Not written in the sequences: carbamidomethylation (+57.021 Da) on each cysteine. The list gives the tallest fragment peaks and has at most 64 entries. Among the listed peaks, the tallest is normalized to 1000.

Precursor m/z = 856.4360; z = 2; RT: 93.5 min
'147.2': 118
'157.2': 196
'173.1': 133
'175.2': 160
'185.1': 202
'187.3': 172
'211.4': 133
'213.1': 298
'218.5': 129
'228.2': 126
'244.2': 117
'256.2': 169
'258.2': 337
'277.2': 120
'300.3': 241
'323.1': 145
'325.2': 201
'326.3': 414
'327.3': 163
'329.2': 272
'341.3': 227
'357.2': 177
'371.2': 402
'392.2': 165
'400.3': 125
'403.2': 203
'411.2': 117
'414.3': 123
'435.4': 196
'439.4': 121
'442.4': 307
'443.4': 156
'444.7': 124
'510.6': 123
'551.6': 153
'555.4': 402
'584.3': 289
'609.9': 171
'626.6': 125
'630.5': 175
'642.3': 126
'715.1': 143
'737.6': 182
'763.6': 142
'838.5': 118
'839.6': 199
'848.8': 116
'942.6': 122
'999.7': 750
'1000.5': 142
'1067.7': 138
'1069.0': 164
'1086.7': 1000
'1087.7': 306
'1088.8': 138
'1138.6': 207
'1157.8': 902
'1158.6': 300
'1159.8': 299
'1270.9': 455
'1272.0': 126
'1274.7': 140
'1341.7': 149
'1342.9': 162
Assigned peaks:
175.2: y1
435.4: y3
942.6: y7
999.7: y8
1086.7: y9
1157.8: y10
1270.9: y11
1341.7: y12
185.1: b2
300.3: b3
371.2: b4
442.4: b5
555.4: b6
626.6: b7
838.5: y6-NH3
839.6: b10-H2O
414.3: a5
157.2: a2 or y1-H2O
1000.5: y8 iso1
1087.7: y9 iso1
1158.6: y10 iso1
1272.0: y11 iso1
Match: ALDAALASGSYQEFLR (0.99)
Elemental formula: C76H118N20O25
Bond coverage: 10 of 15
Organism: Deinococcus radiodurans
Precursor neutral mass: 1710.857 Da
Residues the ladder does not order: A1-L2, S10-E13, F14-L15

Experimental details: The peptides come from proteins digested with trypsin. MS/MS fragmentation: HCD. Low-resolution MS/MS; allow 0.5 m/z on fragment masses.